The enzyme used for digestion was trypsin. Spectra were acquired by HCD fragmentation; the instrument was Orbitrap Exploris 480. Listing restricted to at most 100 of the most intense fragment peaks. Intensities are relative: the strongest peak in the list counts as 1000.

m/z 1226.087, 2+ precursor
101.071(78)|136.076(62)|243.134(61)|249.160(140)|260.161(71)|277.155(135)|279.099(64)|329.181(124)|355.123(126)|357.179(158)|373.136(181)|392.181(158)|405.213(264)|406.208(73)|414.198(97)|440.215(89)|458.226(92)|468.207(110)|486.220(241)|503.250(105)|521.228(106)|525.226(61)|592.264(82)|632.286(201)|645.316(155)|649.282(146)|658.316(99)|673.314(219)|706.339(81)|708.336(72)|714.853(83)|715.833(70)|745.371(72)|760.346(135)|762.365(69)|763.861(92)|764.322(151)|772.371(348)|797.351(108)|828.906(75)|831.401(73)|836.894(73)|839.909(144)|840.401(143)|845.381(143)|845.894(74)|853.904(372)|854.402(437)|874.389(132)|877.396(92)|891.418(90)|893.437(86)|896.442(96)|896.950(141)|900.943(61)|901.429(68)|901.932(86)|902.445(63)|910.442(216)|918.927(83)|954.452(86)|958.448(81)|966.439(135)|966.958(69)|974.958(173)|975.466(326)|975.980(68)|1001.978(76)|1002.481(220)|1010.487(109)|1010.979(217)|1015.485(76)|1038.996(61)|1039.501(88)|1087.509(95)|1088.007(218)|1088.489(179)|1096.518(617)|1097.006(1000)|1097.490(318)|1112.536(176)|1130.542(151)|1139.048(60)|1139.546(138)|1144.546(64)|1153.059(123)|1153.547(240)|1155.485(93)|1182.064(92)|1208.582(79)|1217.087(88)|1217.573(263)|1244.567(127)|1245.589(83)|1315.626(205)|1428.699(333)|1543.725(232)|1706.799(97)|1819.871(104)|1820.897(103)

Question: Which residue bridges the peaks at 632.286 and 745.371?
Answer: Gap 113.085: leucine or isoleucine (L/I), residue mass 113.084.

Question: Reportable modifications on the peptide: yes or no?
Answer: The answer is no.

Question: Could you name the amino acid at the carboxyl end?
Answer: A = alanine.

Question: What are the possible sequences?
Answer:
1. IYQMHSNKQNAIDYIEAGDIGA | 0.99

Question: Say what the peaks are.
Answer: 1096.518 b19++, 854.402 b14++ isotope, 853.904 b14++, 772.371 b13++, 1428.699 b12+, 975.466 b16++ isotope, 405.213 b3+, 1217.573 parent-NH3++, 1543.725 b13+, 1002.481 b8+, 673.314 b5+, 1088.007 y20++, 910.442 b15++, 1315.626 b11+, 632.286 y7+, 373.136 int(EAGD), 1112.536 b9-H2O+, 974.958 b16++, 357.179 y4-H2O+, 392.181 int(IDY), 645.316 a5+, 1130.542 b9+, 845.381 b14-NH3++, 249.160 a2+, 760.346 b6+, 966.439 b16-NH3++, 277.155 b2+, 874.389 b7+, 1244.567 b10+, 1153.059 b20++, 1010.487 b17++, 521.228 int(DYIE), 503.250 y6+, 1819.871 b15+, 658.316 b11++, 414.198 y5-H2O+, 1706.799 b14+, 1087.509 b19-H2O++, 763.861 b13-NH3++, 1039.501 b18++ isotope, 1217.087 parent-H2O++, 901.932 b15-NH3++, 714.853 b12++, 706.339 b12-NH3++, 958.448 y18++, 101.071 imm. Q, 1015.485 y19-NH3++, 1001.978 b17-NH3++, 745.371 y8+, 260.161 y3+, 901.429 b15-H2O++, 279.099 int(DY), 1144.546 b20-NH3++, 136.076 imm. Y, 1038.996 b18++, 243.134 int(IE)